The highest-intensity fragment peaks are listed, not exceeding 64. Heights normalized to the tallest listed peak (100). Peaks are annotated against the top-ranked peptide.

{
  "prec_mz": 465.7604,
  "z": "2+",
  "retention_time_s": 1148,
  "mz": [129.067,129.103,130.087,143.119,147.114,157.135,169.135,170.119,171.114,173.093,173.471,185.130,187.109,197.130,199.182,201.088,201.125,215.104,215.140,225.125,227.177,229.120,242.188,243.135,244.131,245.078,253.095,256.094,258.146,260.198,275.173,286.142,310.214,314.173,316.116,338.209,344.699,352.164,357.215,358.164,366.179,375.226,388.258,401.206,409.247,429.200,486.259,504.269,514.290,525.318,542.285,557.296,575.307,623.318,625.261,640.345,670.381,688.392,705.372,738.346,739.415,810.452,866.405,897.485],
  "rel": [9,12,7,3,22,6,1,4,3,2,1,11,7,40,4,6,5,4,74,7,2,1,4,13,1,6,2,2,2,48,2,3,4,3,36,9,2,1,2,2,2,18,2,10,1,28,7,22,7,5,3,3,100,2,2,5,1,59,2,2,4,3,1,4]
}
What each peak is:
- 147.11: y1
- 260.20: y2
- 375.23: y3
- 504.27: y4
- 575.31: y5
- 688.39: y6
- 344.70: y6^2
- 243.14: b2
- 129.10: y1-H2O
- 130.09: y1-NH3
- 242.19: y2-H2O
- 357.22: y3-H2O
- 486.26: y4-H2O
- 557.30: y5-H2O
- 670.38: y6-H2O
- 225.13: b2-H2O
- 338.21: b3-H2O
- 409.25: b4-H2O
- 215.14: a2
- 157.14: int. IA-CO
- 173.09: int. AE-CO
- 185.13: int. IA
- 199.18: int. II-CO
- 201.09: int. AE
- 201.13: int. DI-CO
- 227.18: int. II
- 229.12: int. DI
- 245.08: int. ED
- 314.17: int. IAE
- 316.12: int. AED
- 358.16: int. EDI
- 429.20: int. IAED
Rank 1: EIIAEDIK [firm, 99%]
Elemental formula: C41H71N9O15
Monoisotopic mass: 929.5070 Da
Precursor mass error: -0.8 ppm
Explained intensity: 79%
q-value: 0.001
Neutral mass: 929.506 Da
Order taken from the database: E1-I2
Looks chimeric with: LGDVDSAVDHLQK/3 at m/z 466.24, with b2 171.11, y2 275.17, b3 286.14, y3 388.26, y4 525.32, y5 640.35, y6 739.42, y7 810.45, y8 897.49

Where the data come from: The specimen is from Candidatus Kuenenia stuttgartensis. Sample conditions: run type: fraction series; strain: CSTR1; material: cell extract; extract: size exclusion fraction F17 (0.5 mL); fraction: F17. Digestion was done with trypsin. Instrument: Orbitrap Fusion, HCD.